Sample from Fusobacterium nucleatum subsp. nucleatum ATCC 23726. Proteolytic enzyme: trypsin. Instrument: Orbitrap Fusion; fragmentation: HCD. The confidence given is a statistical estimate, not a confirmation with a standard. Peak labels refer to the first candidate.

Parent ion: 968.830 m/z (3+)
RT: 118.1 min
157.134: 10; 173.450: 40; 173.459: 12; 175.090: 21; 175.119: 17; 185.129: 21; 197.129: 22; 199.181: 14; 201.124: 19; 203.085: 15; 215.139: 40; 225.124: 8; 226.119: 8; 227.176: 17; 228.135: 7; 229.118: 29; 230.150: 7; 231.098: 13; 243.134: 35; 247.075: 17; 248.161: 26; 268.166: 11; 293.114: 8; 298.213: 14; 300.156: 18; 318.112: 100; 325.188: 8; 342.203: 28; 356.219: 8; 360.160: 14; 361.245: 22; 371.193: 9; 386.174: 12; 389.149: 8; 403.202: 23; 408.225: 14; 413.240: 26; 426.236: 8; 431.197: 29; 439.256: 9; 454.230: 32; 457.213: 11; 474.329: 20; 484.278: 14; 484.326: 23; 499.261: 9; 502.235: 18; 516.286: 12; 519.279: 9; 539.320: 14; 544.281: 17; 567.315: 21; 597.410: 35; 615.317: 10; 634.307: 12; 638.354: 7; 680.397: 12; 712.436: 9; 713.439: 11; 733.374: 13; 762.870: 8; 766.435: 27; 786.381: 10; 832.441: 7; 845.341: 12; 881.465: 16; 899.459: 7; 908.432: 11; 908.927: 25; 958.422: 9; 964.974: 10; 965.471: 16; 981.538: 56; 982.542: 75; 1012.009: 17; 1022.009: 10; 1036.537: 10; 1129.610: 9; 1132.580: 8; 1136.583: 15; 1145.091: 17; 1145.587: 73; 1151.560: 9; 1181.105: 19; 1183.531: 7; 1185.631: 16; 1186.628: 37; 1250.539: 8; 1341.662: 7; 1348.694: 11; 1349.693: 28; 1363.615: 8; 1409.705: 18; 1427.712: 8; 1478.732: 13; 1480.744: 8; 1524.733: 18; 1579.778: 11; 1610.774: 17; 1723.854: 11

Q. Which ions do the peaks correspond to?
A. b3 318.112, y21^2 1145.587, internal-PGIGE 454.230, b4 431.197, internal-DLL 342.203, y6 766.435, internal-DLLA 413.240, y2 248.161, a4 403.202, y3 361.245, internal-PGIGEI 567.315, a2 175.090, y4 474.329, y22^2 1181.105, y11 1409.705, internal-IGE 300.156, y18^2 1012.009, y14 1610.774, b5 544.281, y7 881.465, y21-18^2 1136.583, b2 203.085, internal-MDL 360.160, internal-LLA 298.213, a5 516.286, internal-PGI 268.166, y15 1723.854, b6 615.317, b22^2 1151.560, internal-YELL 519.279, internal-EII 356.219, internal-PGIG 325.188, internal-APG 226.119, y2-18 230.150, internal-GIG 228.135

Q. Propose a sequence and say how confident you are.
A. AMDLLAPGIGEIIGGSQREDN[+0.9840]YELLTK (confident, 98%)

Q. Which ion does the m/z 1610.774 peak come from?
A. It is y14 at m/z 1610.774: the last 14 residues (GGSQREDNYELLTK), charge 1+.